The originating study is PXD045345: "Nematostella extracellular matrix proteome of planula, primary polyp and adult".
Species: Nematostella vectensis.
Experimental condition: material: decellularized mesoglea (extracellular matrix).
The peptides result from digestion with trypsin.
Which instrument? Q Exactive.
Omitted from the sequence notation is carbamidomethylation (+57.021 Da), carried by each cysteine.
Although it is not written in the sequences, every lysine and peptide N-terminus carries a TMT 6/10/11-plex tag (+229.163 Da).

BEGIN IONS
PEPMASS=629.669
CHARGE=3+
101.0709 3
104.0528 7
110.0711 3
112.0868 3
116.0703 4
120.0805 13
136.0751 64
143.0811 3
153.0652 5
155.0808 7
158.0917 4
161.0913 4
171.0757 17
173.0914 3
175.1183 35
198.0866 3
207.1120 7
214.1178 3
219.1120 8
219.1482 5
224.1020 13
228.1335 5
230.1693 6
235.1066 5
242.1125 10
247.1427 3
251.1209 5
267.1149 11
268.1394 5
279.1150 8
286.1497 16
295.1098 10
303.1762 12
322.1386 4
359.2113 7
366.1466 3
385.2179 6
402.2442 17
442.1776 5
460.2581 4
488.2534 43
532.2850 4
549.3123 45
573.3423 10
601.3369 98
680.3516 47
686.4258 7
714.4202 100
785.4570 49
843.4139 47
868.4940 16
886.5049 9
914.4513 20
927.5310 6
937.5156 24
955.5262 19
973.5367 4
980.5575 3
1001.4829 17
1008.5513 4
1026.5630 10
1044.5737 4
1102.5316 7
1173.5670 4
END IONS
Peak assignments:
- 175.1183: y1 +R
- 303.1762: y2 +Q
- 402.2442: y3 +V
- 549.3123: y4 +F
- 680.3516: y5 +M
- 843.4139: y6 +Y
- 914.4513: y7 +A
- 1001.4829: y8 +S
- 1102.5316: y9 +T
- 1173.5670: y10 +A
- 359.2113: b1 +E
- 488.2534: b2 +E
- 601.3369: b3 +L
- 714.4202: b4 +L
- 785.4570: b5 +A
- 886.5049: b6 +T
- 973.5367: b7 +S
- 1044.5737: b8 +A
- 158.0917: y1-17
- 286.1497: y2-17
- 385.2179: y3-17
- 532.2850: y4-17
- 868.4940: b6-18
- 955.5262: b7-18
- 1026.5630: b8-18
- 460.2581: a2
- 573.3423: a3
- 686.4258: a4
- 155.0808: int(AT-18)
- 173.0914: int(AT)
- 207.1120: int(AY-28)
- 219.1482: int(FV-28)
- 228.1335: int(VQ)
- 235.1066: int(AY)
- 247.1427: int(FV)
- 251.1209: int(MF-28)
- 267.1149: int(YM-28)
- 279.1150: int(MF)
- 295.1098: int(YM)
- 322.1386: int(SAY)
- 366.1466: int(AYM)
- 442.1776: int(YMF)
- 101.0709: Q immonium
- 104.0528: M immonium
- 112.0868: R-17 immonium
- 120.0805: F immonium
- 136.0751: Y immonium
- 230.1693: tag ion
Interpretation: EELLATSAYMFVQR
Probability correct: 0.99
Could also be: none in contention
Modifications: only the fixed ones; Monoisotopic mass: 1885.9811 Da; Matched intensity: 88%; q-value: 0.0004